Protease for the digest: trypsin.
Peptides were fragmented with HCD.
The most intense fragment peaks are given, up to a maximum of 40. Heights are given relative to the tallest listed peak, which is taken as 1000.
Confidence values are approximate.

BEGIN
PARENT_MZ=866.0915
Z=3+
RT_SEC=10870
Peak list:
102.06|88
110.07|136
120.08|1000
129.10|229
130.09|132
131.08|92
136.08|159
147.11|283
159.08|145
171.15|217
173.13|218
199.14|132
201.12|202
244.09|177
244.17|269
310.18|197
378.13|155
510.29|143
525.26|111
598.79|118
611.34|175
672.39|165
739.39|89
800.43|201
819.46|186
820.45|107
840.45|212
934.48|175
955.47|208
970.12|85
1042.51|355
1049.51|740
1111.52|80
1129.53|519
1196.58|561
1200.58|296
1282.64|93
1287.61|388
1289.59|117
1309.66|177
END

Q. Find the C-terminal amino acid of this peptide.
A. That is lysine (K).

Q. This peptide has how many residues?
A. Number of residues: 23.

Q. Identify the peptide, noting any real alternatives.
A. SLARLMFN[Deamidated]DFLSASSDTQTSLYK, 99%

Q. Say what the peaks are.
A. 120.08 imm(F); 1049.51 b9; 1196.58 b10; 1129.53 y10; 1287.61 y12; 1042.51 y9; 1200.58 y11; 147.11 y1; 244.17 a3; 129.10 y1-H2O; 173.13 a2; 840.45 y7; 955.47 y8; 201.12 b2; 310.18 y2; 1309.66 b11; 611.34 y5; 934.48 b8; 672.39 b6; 136.08 imm(Y); 378.13 internal-FN[Deamidated]D; 159.08 internal-SA; 510.29 y4; 130.09 y1-NH3; 598.79 b10^2+; 525.26 b9^2+; 131.08 internal-SA-CO; 739.39 y6; 1111.52 y10-H2O

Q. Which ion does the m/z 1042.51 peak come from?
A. The peak at m/z 1042.51 belongs to y9, i.e. the last 9 residues (SDTQTSLYK), charge 1+.

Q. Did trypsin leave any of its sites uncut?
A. 1: after R4.

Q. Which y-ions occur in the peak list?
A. y1, y2, y4, y5, y6, y7, y8, y9, y10, y11 and y12.